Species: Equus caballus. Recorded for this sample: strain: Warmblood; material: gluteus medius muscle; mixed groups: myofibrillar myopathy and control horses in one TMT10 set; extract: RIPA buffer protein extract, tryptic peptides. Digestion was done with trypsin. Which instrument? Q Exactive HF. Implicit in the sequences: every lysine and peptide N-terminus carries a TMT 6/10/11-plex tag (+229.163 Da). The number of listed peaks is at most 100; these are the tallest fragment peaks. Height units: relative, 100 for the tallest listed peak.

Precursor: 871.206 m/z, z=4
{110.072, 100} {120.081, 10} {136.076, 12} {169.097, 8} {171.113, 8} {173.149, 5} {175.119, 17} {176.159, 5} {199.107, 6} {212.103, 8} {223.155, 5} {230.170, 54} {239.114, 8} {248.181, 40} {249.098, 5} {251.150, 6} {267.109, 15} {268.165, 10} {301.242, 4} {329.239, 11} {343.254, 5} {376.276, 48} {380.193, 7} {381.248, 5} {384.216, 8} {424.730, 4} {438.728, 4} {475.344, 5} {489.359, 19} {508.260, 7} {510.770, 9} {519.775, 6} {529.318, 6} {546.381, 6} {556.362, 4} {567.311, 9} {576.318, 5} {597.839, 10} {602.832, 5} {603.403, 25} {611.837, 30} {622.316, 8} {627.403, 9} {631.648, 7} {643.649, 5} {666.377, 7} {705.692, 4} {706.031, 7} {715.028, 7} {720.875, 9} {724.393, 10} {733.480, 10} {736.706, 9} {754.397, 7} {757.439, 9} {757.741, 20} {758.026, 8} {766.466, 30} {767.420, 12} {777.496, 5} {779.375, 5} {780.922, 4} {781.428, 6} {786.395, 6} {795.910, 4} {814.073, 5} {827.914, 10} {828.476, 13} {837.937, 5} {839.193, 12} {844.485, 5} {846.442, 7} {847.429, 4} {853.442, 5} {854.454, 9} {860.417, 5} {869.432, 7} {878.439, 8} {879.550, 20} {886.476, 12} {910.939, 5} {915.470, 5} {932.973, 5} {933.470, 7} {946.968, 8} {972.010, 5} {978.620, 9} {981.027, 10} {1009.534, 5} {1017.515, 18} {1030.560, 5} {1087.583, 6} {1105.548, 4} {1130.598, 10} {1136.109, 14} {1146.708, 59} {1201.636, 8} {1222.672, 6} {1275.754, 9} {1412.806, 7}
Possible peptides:
#1 YDKIEDM[Oxidation]AMM[Oxidation]THLHEPAVLYNLK (moderate)
#2 YDKIEDM[Oxidation]AM[Oxidation]MTHLHEPAVLYNLK (very low)
#3 YDKIEDMAM[Oxidation]M[Oxidation]THLHEPAVLYNLK (very low)
Positional isomers that this scan does not fully resolve.
Observed mass: 3480.795 Da
Assigned peaks (first sequence):
- 110.07: immonium H
- 136.08: immonium Y
- 230.17: tag ion
- 268.17: PAV internal
- 376.28: y1
- 380.19: LHE internal
- 381.25: PAVL internal
- 489.36: y2
- 508.26: b2
- 602.83: b6-H2O²⁺
- 603.40: y3
- 611.84: b6²⁺
- 720.88: b8²⁺
- 766.47: y4
- 779.38: b15³⁺
- 786.40: b9²⁺
- 879.55: y5
- 1146.71: y8
- 1222.67: b6
- 1275.75: y9
- 1412.81: y10